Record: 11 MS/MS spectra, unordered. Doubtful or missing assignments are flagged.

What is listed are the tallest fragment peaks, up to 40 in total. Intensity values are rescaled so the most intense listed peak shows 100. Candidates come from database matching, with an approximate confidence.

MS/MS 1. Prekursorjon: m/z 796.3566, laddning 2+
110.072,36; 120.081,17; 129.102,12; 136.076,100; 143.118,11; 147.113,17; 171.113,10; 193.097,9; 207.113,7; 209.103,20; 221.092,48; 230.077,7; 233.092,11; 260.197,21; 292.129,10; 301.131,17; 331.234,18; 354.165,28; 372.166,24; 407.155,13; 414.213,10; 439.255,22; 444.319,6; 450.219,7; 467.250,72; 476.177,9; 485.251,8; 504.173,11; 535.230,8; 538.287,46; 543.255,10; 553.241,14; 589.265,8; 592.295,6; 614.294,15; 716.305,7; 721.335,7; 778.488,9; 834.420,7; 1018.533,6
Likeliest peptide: YGADNLEIYHAYY (prob. 90%)
Chemical formula: C75H98N16O23; Monoisotopic mass: 1590.6991 Da; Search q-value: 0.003; Peptide ends: one end was not made by the enzyme
Ions assigned: 553.241 is y4, 716.305 is y5, 221.092 is b2, 292.129 is b3, 407.155 is b4, 535.230 is y4-H2O, 504.173 is b5-NH3, 193.097 is a2, 372.166 is int. YHA, 414.213 is int. IYH, 485.251 is int. IYHA, 543.255 is int. EIYH, 110.072 is imm(H), 136.076 is imm(Y)

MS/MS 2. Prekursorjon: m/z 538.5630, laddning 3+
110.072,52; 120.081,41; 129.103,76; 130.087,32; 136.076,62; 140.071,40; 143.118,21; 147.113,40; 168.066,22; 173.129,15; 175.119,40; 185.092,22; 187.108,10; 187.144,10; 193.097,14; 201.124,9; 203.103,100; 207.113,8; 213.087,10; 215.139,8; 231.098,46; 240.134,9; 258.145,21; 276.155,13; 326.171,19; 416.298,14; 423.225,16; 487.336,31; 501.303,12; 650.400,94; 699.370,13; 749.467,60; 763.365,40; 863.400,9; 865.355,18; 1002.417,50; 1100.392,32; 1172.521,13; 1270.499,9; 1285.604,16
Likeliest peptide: TELGIHS[+79.9663]DEEFEK (prob. 90%)
Chemical formula: C66H101N16O29P; Monoisotopic mass: 1612.6658 Da; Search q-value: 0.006
Ions assigned: 147.113 is y1, 276.155 is y2, 423.225 is y3, 1100.392 is y8, 1270.499 is y10, 231.098 is b2, 129.103 is y1-H2O, 130.087 is y1-NH3, 258.145 is y2-H2O, 865.355 is y7-H3PO4, 1002.417 is y8-H3PO4, 1172.521 is y10-H3PO4, 1285.604 is y11-H3PO4, 213.087 is b2-H2O, 203.103 is a2, 110.072 is imm(H), 120.081 is imm(F)

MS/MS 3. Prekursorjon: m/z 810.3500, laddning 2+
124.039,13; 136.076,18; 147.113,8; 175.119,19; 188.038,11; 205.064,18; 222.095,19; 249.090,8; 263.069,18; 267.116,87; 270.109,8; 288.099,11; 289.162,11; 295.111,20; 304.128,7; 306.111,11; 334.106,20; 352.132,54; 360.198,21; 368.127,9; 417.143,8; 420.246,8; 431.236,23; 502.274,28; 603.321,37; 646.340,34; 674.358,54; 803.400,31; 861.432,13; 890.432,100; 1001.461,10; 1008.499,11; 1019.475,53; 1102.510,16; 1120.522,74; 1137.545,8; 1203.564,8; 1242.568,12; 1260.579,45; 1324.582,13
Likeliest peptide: MYGM[+15.9949]TESEATAAANR with an M+1 precursor (prob. 99%)
Chemical formula: C64H103N19O26S2; Monoisotopic mass: 1617.6763 Da; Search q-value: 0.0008
Ions assigned: 175.119 is y1, 289.162 is y2, 360.198 is y3, 431.236 is y4, 502.274 is y5, 603.321 is y6, 674.358 is y7, 803.400 is y8, 890.432 is y9, 1019.475 is y10, 1120.522 is y11, 1324.582 is y13, 295.111 is b2, 352.132 is b3, 1001.461 is y10-H2O, 1102.510 is y11-H2O, 1203.564 is y12-CH4SO, 1260.579 is y13-CH4SO, 267.116 is a2, 205.064 is int. GM[+15.9949], 249.090 is int. M[+15.9949]T, 288.099 is int. GM[+15.9949]T-H2O, 306.111 is int. GM[+15.9949]T, 368.127 is int. YGM[+15.9949], 136.076 is imm(Y)

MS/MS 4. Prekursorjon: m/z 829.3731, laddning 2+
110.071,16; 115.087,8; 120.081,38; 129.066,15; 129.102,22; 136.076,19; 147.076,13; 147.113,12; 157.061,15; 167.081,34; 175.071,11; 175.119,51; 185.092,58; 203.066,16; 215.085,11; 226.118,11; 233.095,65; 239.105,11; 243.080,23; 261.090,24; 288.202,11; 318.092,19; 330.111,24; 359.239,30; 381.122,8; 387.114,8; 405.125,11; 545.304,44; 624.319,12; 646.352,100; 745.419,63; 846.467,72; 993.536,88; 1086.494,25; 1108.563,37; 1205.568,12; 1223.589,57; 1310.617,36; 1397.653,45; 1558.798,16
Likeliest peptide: EMSSN[+0.9840]DFTVTGEALR (prob. 99%)
Chemical formula: C68H108N18O28S; Monoisotopic mass: 1656.7301 Da; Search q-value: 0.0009
Ions assigned: 175.119 is y1, 288.202 is y2, 359.239 is y3, 545.304 is y5, 646.352 is y6, 745.419 is y7, 846.467 is y8, 993.536 is y9, 1108.563 is y10, 1223.589 is y11, 1310.617 is y12, 1397.653 is y13, 261.090 is b2, 1205.568 is y11-H2O, 243.080 is b2-H2O, 330.111 is b3-H2O, 233.095 is a2, 147.076 is int. SS-CO, 157.061 is int. SS-H2O, 175.071 is int. SS, 203.066 is int. SN[+0.9840], 318.092 is int. SN[+0.9840]D, 405.125 is int. SSN[+0.9840]D, 120.081 is imm(F)

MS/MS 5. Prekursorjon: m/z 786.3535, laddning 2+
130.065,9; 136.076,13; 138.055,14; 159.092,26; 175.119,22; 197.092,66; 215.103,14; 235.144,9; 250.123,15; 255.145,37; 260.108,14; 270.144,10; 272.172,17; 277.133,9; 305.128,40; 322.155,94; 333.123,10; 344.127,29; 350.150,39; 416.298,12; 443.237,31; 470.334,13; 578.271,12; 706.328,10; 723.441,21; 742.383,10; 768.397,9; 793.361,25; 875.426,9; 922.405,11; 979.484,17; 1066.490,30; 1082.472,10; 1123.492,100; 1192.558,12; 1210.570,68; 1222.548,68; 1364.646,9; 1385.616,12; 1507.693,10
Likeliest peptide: WYVGGSESQTC[+57.0215]AAR (prob. 90%)
Chemical formula: C66H98N20O23S; Monoisotopic mass: 1570.6834 Da; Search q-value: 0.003
Ions assigned: 175.119 is y1, 578.271 is y5, 706.328 is y6, 793.361 is y7, 922.405 is y8, 1123.492 is y11, 1222.548 is y12, 1385.616 is y13, 350.150 is b2, 322.155 is a2, 333.123 is int. TC[+57.0215]A, 136.076 is imm(Y), 159.092 is imm(W)

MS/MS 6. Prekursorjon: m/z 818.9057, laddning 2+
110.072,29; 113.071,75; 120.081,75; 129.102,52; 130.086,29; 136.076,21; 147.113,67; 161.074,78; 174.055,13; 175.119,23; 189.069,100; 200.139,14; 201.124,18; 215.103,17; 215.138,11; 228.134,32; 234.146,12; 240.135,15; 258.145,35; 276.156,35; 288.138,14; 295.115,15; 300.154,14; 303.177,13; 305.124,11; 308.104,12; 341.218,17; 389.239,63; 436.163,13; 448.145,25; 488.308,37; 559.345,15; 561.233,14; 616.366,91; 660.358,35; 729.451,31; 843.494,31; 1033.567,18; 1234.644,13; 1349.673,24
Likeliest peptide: GMVDSNW[+3.9949]NIGAVLEK (prob. 90%)
Chemical formula: C70H113N19O24S; Monoisotopic mass: 1635.7927 Da; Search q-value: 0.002
Ions assigned: 147.113 is y1, 276.156 is y2, 389.239 is y3, 488.308 is y4, 559.345 is y5, 616.366 is y6, 729.451 is y7, 843.494 is y8, 1033.567 is y9, 1234.644 is y11, 1349.673 is y12, 189.069 is b2, 288.138 is b3, 129.102 is y1-H2O, 130.086 is y1-NH3, 258.145 is y2-H2O, 161.074 is a2, 200.139 is int. NI-CO, 215.103 is int. VD, 228.134 is int. NI, 305.124 is int. NW[+3.9949], 341.218 is int. IGAV

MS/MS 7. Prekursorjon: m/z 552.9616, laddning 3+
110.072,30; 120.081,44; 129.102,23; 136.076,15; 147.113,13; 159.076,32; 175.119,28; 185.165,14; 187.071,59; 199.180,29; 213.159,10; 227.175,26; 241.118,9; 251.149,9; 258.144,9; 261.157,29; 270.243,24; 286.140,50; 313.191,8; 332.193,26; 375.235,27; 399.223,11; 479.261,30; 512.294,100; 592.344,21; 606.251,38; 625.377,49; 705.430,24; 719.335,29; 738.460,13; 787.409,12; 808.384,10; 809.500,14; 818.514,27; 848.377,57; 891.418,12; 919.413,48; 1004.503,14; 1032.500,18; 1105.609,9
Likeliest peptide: [+27.9949]-RYEELEAIIHSLR (prob. 55%)
Ions assigned: 175.119 is y1, 375.235 is y3, 512.294 is y4, 625.377 is y5, 313.191 is y5++, 738.460 is y6, 809.500 is y7, 606.251 is b4, 719.335 is b5, 848.377 is b6, 919.413 is b7, 1032.500 is b8, 891.418 is a7, 1004.503 is a8, 199.180 is int. II-CO, 227.175 is int. II, 251.149 is int. IH, 110.072 is imm(H), 136.076 is imm(Y)

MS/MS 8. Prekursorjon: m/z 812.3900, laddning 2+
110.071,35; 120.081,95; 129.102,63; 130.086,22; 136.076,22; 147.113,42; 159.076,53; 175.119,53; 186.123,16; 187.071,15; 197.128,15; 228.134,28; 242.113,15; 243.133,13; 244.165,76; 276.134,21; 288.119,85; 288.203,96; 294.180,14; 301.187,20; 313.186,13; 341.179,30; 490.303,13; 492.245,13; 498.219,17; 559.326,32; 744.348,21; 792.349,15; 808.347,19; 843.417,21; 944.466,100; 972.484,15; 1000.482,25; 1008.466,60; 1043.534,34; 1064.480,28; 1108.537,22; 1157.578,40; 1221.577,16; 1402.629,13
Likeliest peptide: TGELNVTVM[+15.9949]EEDLR with an M+2 precursor (prob. 99%)
Chemical formula: C66H112N18O27S; Monoisotopic mass: 1620.7665 Da; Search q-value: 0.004
Ions assigned: 175.119 is y1, 288.203 is y2, 808.347 is y6, 1008.466 is y8, 1221.577 is y10, 159.076 is b2, 288.119 is b3, 744.348 is y6-CH4SO, 843.417 is y7-CH4SO, 944.466 is y8-CH4SO, 1043.534 is y9-CH4SO, 1157.578 is y10-CH4SO, 498.219 is b5-NH3

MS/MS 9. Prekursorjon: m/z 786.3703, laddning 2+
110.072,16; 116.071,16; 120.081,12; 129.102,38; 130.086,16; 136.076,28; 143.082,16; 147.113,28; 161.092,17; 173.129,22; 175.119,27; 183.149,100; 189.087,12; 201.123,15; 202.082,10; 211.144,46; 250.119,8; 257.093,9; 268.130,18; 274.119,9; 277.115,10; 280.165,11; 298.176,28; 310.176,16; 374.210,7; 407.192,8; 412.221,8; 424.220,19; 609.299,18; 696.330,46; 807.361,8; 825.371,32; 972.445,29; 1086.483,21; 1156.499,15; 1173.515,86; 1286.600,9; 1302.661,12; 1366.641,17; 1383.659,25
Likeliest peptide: STPLSNFESGQNYK (prob. 99%)
Chemical formula: C68H102N18O25; Monoisotopic mass: 1570.7264 Da; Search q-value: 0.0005; Peptide ends: one end was not made by the enzyme
Ions assigned: 147.113 is y1, 310.176 is y2, 424.220 is y3, 609.299 is y5, 696.330 is y6, 825.371 is y7, 972.445 is y8, 1086.483 is y9, 1173.515 is y10, 1286.600 is y11, 1383.659 is y12, 189.087 is b2, 129.102 is y1-H2O, 130.086 is y1-NH3, 407.192 is y3-NH3, 807.361 is y7-H2O, 1156.499 is y10-NH3, 268.130 is b3-H2O, 161.092 is a2, 173.129 is int. LS-CO, 183.149 is int. PL-CO, 201.123 is int. LS, 202.082 is int. SN, 211.144 is int. PL, 280.165 is int. PLS-H2O, 298.176 is int. PLS, 412.221 is int. PLSN, 120.081 is imm(F), 136.076 is imm(Y)

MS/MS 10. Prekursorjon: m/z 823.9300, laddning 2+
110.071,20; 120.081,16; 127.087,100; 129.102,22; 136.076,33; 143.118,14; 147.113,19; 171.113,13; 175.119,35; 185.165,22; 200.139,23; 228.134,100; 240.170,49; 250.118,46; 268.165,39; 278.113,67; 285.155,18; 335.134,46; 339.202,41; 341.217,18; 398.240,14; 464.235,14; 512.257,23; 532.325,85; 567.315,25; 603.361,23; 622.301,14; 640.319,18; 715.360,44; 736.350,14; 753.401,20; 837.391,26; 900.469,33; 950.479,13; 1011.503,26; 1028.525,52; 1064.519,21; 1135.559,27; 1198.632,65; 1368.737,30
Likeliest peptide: NYGLGIQFLQHAER with an M+1 precursor (prob. 99%)
Chemical formula: C74H112N22O21; Monoisotopic mass: 1644.8372 Da; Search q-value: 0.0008
Ions assigned: 175.119 is y1, 512.257 is y4, 640.319 is y5, 753.401 is y6, 900.469 is y7, 1028.525 is y8, 1198.632 is y10, 1368.737 is y12, 278.113 is b2, 335.134 is b3, 622.301 is y5-H2O, 1011.503 is y8-NH3, 250.118 is a2, 143.118 is int. GL-CO, 171.113 is int. GL, 228.134 is int. GLG, 341.217 is int. GLGI, 110.071 is imm(H), 120.081 is imm(F), 136.076 is imm(Y)

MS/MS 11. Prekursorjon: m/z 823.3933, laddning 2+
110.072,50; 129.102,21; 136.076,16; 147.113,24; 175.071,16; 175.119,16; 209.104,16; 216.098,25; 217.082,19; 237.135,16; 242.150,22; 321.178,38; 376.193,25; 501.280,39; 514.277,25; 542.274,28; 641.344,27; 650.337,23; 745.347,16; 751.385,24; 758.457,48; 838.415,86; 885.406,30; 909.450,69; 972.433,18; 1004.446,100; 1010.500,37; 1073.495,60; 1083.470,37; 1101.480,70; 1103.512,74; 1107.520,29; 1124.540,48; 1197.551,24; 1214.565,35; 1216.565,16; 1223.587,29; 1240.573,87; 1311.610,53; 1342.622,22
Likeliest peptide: YGIAHVC[+57.0215]VEDASAPR with an M+1 precursor (prob. 99%)
Chemical formula: C70H109N21O23S; Monoisotopic mass: 1643.7726 Da; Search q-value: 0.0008
Ions assigned: 175.119 is y1, 501.280 is y5, 745.347 is y7, 1004.446 is y9, 1103.512 is y10, 1240.573 is y11, 1311.610 is y12, 542.274 is b5, 641.344 is b6, 514.277 is a5, 242.150 is int. GIA, 110.072 is imm(H), 136.076 is imm(Y)

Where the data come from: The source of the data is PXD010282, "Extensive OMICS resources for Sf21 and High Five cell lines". Species in the dataset: Spodoptera frugiperda and Trichoplusia ni. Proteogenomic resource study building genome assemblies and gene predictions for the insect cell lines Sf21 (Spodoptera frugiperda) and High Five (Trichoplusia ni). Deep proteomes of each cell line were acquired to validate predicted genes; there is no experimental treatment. Digest: trypsin. Multiply charged fragments may be listed at their singly charged m/z, since the data were charge-deconvoluted.